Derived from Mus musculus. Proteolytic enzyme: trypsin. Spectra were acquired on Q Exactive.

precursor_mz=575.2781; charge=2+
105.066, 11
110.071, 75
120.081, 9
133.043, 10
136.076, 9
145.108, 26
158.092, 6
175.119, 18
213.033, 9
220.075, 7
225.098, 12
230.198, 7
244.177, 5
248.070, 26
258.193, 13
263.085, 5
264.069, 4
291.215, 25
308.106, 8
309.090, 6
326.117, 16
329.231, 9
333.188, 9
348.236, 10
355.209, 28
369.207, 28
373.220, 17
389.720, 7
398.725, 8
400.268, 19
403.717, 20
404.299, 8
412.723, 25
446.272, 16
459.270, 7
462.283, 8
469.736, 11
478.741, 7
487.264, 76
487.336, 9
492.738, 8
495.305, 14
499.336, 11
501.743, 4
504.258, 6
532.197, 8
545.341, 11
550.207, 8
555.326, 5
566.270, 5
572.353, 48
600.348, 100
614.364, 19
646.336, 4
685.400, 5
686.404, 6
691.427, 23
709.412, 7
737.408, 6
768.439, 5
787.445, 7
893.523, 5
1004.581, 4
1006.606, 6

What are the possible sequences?
(+144.10)-LDNLHSC(+57.02)F [very high]

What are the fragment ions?
imm. H 110.071 | imm. F 120.081 | imm. C(cam) 133.043 | whole tag 145.108 | internal SC(+57.02)-CO 220.075 | internal HS 225.098 | a1 230.198 | internal SC(+57.02) 248.070 | b1 258.193 | y2-H2O 308.106 | y2 326.117 | b2-H2O 355.209 | b5++ 369.207 | b2 373.220 | b6-H2O++ 403.717 | b6++ 412.723 | a3 459.270 | b3 487.264 | b7++ 492.738 | y4-H2O 532.197 | y4 550.207 | p-H2O++ 566.270 | a4 572.353 | b4 600.348 | a5 709.412 | b5 737.408